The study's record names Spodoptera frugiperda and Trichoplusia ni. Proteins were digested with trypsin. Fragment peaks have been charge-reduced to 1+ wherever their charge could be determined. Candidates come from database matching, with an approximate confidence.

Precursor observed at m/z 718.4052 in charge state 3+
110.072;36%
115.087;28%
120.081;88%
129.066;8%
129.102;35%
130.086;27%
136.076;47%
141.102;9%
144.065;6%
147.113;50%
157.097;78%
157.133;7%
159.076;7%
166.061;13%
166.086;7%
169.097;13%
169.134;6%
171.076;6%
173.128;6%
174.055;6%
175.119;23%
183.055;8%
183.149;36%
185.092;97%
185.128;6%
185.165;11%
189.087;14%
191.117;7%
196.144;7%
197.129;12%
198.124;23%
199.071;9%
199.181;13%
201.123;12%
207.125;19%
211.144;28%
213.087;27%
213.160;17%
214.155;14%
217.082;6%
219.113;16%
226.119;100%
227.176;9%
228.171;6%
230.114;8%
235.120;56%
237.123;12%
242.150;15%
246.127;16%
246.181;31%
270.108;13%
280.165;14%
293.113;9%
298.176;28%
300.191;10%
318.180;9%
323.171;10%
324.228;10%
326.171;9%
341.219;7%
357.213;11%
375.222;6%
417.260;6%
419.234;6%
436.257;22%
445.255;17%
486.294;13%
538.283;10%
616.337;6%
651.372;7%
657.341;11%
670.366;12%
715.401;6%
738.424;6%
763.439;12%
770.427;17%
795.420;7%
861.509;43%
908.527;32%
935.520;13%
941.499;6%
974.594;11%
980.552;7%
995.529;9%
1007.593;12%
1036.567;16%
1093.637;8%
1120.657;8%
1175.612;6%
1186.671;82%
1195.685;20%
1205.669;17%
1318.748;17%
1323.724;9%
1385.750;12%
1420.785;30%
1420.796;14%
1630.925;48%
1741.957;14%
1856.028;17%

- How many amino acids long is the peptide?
  The peptide is 19 residues long.

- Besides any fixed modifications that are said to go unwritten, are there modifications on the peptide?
  No modifications to list.

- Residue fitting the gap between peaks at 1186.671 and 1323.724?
  The step is 137.053; histidine (H) has residue mass 137.059 and matches it.

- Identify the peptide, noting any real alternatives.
  SPLPQPLPHPDIPLLYEVK, confident, 99%

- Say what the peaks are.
  147.113,y1
246.181,y2
375.222,y3
538.283,y4
651.372,y5
861.509,y7
974.594,y8
1186.671,y10
1323.724,y11
1420.785,y12
1630.925,y14
1856.028,y16
185.092,b2
298.176,b3
129.102,y1-18
130.086,y1-17
228.171,y2-18
357.213,y3-18
1741.957,y15-17
280.165,b3-18
995.529,b18-17(2+)
157.097,a2
323.171,internal PQP
324.228,internal IPL
326.171,internal PDI
436.257,internal PLPQ
445.255,internal PLPH
616.337,internal PLLYE
657.341,internal PLPHPD
670.366,internal PQPLPH
715.401,internal PLLYEV
110.072,H immonium
136.076,Y immonium